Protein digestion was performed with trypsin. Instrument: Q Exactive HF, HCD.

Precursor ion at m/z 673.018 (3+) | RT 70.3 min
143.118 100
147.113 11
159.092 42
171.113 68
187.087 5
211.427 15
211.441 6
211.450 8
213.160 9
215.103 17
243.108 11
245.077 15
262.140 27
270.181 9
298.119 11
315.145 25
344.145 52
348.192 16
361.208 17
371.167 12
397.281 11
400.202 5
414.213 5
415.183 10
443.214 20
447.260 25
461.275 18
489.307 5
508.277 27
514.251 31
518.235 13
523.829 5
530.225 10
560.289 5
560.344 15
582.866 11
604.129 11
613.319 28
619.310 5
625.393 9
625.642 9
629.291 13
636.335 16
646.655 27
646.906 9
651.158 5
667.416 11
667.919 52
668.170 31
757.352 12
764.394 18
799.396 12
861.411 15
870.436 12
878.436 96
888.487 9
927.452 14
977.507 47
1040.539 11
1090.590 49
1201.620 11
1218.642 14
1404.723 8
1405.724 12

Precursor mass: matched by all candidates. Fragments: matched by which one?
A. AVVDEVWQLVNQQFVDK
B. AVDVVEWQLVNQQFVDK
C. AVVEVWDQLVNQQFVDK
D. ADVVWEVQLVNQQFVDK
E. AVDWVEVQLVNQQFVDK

The answer is A, AVVDEVWQLVNQQFVDK. Matched b and y fragment ions: 18 for A, 16 for B, 15 for C, 13 for D and 14 for E.

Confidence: confident, 99%
What each peak is:
143.12: a2
147.11: y1
159.09: imm. W
171.11: b2
213.16: int(LV)
215.10: int(VD)
243.11: int(NQ)
245.08: int(DE)
262.14: y2
270.18: b3
315.15: int(WQ)
344.15: int(VDE)
361.21: y3
371.17: int(NQQ)
414.21: int(VWQ)
443.21: int(VVDE)
508.28: y4
514.25: b5
518.24: int(NQQF)
530.23: int(DEVW)
613.32: b6
619.31: y5-NH3
636.34: y5
764.39: y6
799.40: b7
861.41: y7-NH3
878.44: y7
927.45: b8
977.51: y8
1040.54: b9
1090.59: y9
1201.62: y10-NH3
1218.64: y10
1404.72: y11
1405.72: y11 13C